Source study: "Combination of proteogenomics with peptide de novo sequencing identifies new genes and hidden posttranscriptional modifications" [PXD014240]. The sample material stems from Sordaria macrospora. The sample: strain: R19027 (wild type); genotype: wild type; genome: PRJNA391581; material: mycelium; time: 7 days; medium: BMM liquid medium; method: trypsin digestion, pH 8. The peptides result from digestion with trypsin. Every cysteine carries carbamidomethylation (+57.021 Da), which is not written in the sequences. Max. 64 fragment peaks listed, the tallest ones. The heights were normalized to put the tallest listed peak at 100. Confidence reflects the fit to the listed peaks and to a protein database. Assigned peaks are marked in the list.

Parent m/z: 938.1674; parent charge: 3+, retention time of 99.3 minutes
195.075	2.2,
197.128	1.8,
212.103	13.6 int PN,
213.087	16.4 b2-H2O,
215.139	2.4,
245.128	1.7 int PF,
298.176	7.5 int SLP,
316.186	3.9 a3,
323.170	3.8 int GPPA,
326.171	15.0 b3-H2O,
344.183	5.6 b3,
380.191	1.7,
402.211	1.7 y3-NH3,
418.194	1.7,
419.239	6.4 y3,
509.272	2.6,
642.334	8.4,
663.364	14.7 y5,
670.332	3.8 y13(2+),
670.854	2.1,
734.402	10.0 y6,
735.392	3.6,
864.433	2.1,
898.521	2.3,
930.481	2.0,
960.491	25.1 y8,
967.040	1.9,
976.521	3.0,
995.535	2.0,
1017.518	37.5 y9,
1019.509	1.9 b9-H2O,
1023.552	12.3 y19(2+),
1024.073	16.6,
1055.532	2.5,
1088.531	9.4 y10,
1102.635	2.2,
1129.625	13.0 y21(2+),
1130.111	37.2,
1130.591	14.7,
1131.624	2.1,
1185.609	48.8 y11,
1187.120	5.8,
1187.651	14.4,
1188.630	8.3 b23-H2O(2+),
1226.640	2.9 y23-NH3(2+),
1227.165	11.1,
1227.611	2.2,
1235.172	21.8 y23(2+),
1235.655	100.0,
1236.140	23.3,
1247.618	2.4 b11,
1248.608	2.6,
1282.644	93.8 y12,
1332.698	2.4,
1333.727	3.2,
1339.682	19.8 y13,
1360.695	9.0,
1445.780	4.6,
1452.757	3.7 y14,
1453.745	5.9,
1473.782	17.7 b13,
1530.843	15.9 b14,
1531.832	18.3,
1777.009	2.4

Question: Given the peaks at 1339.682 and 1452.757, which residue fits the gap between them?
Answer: The spacing comes out at 113.075. That corresponds to leucine or isoleucine (L/I), residue mass 113.084.

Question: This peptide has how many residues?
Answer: Length: 26 residues.

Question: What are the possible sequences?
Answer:
1. (ac)-TSLPNPDNRPLLIGPPAGPEAPFPFR: secure, 99%

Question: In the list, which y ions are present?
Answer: y3, y5, y6, y8, y9, y10, y11, y12, y13, y14, y19, y21 and y23.